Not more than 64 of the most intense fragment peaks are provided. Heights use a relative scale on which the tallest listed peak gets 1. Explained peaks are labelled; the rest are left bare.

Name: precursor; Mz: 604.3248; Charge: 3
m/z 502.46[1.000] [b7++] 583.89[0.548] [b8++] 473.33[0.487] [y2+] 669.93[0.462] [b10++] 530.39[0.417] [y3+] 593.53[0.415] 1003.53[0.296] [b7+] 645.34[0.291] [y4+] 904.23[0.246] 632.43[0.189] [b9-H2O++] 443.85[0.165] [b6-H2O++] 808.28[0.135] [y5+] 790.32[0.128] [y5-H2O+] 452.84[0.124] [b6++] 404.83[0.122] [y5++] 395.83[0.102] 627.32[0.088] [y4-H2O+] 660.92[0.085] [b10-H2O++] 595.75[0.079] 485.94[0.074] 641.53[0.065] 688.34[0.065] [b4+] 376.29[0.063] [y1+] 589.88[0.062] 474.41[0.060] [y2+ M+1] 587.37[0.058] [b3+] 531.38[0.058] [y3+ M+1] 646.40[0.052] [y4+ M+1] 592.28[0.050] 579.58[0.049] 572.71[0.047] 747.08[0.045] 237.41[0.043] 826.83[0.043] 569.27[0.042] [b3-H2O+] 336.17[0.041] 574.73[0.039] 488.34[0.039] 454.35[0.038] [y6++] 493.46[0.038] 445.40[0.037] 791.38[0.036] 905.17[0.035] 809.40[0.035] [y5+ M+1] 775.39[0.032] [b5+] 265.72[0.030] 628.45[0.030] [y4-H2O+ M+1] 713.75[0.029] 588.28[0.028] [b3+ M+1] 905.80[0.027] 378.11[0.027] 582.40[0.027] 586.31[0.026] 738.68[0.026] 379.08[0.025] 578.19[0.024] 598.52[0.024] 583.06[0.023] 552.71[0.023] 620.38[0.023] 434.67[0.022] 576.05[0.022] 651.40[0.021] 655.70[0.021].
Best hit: [+229.1629]-QTQTSEVYDGPK[+229.1629], confident, 99%
Modified residues: a TMT 6/10/11-plex tag on the N-terminus and a TMT 6/10/11-plex tag on K12
Molecular formula: C73[13C]8H129N17[15N]2O27
Precursor error: +0.6 ppm
Matched intensity: 72%
Bond coverage: 9 of 11
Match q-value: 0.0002
Species: Homo sapiens

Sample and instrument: Organism of origin: Homo sapiens. Sample conditions: run type: fraction series; material: hiPSC-derived pancreatic endocrine cells and adult pancreatic islets (mixed in TMT pool); extract: basic pH reversed-phase peptide fraction. Protease used: trypsin. Instrument: Orbitrap Fusion; fragmentation: CID. MS2 resolution: low (0.5 m/z tolerance).